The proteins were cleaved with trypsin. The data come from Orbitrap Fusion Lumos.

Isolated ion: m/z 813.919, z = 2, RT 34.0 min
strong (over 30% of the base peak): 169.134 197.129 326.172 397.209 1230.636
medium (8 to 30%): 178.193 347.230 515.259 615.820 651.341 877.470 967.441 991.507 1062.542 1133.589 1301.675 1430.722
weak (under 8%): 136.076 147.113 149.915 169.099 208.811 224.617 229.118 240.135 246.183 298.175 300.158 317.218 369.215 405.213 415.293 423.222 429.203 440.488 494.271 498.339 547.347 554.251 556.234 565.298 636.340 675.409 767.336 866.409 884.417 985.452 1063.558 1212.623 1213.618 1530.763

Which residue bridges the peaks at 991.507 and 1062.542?
A gap of 71.035 fits alanine (A), residue mass 71.037.

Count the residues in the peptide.
It contains 16 residues.

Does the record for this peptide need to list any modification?
No.

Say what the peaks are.
y1: 147.113
y2: 246.183
y3: 347.230
y5: 547.347
y6: 675.409
y8: 877.470
y9: 991.507
y10: 1062.542
y11: 1133.589
y12: 1230.636
y12^2+: 615.820
y13: 1301.675
y13^2+: 651.341
y14: 1430.722
b2: 197.129
b3: 326.172
b4: 397.209
b6: 565.298
b7: 636.340
y12-H2O: 1212.623
y12-NH3: 1213.618
a2: 169.134
a3: 298.175
a4: 369.215
AP internal: 169.099
VE internal: 229.118
APA internal: 240.135
VEA internal: 300.158
PAANSD internal: 556.234

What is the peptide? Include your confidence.
#1 PVEAPAANSDQTVTVK, 99%

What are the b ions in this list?
b2, b3, b4, b6 and b7.

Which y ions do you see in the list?
y1, y2, y3, y5, y6, y8, y9, y10, y11, y12, y13 and y14.

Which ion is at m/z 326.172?
Assignment for m/z 326.172: b3, i.e. the first 3 residues (PVE), charge 1+.